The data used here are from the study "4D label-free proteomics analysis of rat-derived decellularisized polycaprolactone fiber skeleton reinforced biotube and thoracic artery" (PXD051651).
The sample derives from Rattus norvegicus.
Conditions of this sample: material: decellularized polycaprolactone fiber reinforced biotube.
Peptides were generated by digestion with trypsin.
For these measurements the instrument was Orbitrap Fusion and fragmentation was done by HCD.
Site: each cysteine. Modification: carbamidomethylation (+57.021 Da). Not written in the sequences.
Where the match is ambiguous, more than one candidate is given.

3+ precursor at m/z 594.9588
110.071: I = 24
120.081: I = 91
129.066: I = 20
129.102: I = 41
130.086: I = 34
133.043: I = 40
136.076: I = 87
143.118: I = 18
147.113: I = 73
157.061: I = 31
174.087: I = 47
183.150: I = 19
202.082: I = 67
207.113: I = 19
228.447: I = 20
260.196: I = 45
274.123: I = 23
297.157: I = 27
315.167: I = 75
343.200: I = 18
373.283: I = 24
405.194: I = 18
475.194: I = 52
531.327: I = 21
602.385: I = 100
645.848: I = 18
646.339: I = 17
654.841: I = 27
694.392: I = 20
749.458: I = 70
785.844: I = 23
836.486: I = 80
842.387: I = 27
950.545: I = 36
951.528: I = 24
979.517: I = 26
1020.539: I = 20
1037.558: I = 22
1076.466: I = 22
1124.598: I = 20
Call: NSLCPSSSNSFTQLLK (confidence 0.99)
Modified residues: only the fixed ones; Mass error: -4.0 ppm; Cleavages seen: 12 of 15; Neutral mass: 1781.855 Da
What each peak is: [(602.385, "y5"), (120.081, "immonium F"), (836.486, "y7"), (315.167, "b3"), (147.113, "y1"), (749.458, "y6"), (202.082, "b2"), (475.194, "b4"), (174.087, "a2"), (260.196, "y2"), (129.102, "y1-H2O"), (133.043, "immonium C(cam)"), (950.545, "y8"), (130.086, "y1-NH3"), (654.841, "y12 2+"), (297.157, "b3-H2O"), (373.283, "y3"), (274.123, "internal-LC"), (1037.558, "y9"), (1020.539, "y9-NH3"), (1124.598, "y10"), (645.848, "y12-H2O 2+"), (646.339, "y12-NH3 2+")]